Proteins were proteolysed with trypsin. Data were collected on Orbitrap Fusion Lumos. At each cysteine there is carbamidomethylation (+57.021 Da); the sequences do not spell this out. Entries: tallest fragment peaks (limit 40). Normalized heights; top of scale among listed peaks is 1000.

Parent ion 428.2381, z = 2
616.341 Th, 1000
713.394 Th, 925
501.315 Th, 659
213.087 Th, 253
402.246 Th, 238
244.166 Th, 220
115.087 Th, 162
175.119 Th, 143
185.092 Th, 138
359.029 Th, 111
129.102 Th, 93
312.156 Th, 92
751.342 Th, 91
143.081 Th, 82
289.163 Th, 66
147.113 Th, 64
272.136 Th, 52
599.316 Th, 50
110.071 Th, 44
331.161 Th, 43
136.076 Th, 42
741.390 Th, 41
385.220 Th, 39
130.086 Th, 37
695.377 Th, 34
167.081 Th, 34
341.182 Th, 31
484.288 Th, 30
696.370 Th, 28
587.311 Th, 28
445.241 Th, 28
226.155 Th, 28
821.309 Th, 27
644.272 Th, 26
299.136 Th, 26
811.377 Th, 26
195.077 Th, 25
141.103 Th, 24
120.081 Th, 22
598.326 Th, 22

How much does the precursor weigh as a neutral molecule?
With 1.00728 as the proton mass, (m/z − 1.00728) × 2 = 854.462 Da.

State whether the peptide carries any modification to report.
No, there is none to report.

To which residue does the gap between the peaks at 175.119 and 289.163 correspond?
Gap: 114.044 | Match: asparagine (N) | Residue mass: 114.043

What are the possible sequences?
AAPDVLNR
Conf.: 0.99

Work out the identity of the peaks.
m/z 175.119: y1
m/z 289.163: y2
m/z 402.246: y3
m/z 501.315: y4
m/z 616.341: y5
m/z 713.394: y6
m/z 143.081: b2
m/z 272.136: y2-17
m/z 385.220: y3-17
m/z 484.288: y4-17
m/z 598.326: y5-18
m/z 599.316: y5-17
m/z 695.377: y6-18
m/z 696.370: y6-17
m/z 115.087: a2
m/z 185.092: int(PD-28)
m/z 213.087: int(PD)
m/z 312.156: int(PDV)